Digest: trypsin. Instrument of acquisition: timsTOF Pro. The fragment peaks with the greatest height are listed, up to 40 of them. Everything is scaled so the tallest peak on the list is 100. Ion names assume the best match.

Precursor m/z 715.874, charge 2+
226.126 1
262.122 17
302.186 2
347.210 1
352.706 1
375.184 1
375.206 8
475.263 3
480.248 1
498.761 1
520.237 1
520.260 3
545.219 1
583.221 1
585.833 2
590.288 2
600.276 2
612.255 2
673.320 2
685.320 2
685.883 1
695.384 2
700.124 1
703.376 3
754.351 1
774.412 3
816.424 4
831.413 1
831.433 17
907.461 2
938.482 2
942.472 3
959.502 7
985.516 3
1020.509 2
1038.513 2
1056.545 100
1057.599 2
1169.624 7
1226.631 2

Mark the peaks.
y4 475.263
y5 +D 590.288
y6 +I 703.376
y7 +A 774.412
y8 +G 831.433
y9 +Q 959.502
y9^2+ 480.248
y10 +P 1056.545
y11 +I 1169.624
y12 +G 1226.631
b2 +[+57.0215]-FG 262.122
b3 +I 375.206
y9-NH3 942.472
y10-H2O 1038.513
y10-NH3^2+ 520.260
b9-H2O 938.482
a3 347.210

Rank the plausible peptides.
- [+57.0215]-FGIPQGAIDSVNR	0.85